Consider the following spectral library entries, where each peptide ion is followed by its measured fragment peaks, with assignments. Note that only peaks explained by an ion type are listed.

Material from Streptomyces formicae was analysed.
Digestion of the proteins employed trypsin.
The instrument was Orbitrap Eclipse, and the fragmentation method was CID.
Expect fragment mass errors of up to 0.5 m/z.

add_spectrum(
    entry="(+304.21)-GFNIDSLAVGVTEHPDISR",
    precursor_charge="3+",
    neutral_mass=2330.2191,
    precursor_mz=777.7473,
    peaks={
    375.27: (28, "y3"),
    555.72: (26, "y10++"),
    587.27: (100, "y5"),
    588.31: (38, "y5 iso1"),
    605.77: (15, "y11++"),
    611.78: (23, "b9++"),
    623.41: (31, "b3"),
    639.76: (28, "b10++"),
    724.34: (57, "y6"),
    725.33: (31, "y6 iso1"),
    851.45: (22, "b5"),
    853.35: (29, "y7"),
    854.31: (18, "y7 iso1"),
    873.42: (46, "b14++"),
    920.47: (62, "b6-H2O"),
    938.44: (27, "b6"),
    954.45: (94, "y8"),
    955.41: (49, "y8 iso1"),
    979.48: (41, "b16++"),
    1051.56: (17, "b7"),
    1053.49: (25, "y9"),
    1110.53: (100, "y10"),
    1122.56: (36, "b8"),
    1123.59: (23, "b8 iso1"),
    1209.58: (34, "y11"),
    1221.63: (26, "b9"),
    1280.67: (21, "y12"),
    1281.63: (20, "y12 iso1")
}
)
Certainty: 99%

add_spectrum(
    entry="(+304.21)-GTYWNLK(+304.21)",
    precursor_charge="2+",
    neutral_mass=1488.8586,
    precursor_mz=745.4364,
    peaks={
    451.23: (67, "y1"),
    564.37: (30, "y2"),
    626.32: (50, "b3"),
    678.52: (68, "y3"),
    736.38: (100, "prec-H2O++"),
    784.50: (22, "a4"),
    812.40: (60, "b4"),
    864.53: (51, "y4"),
    926.46: (53, "b5"),
    1027.60: (21, "y5"),
    1028.61: (11, "y5 iso1"),
    1039.56: (100, "b6"),
    1128.59: (19, "y6")
}
)
Certainty: 99%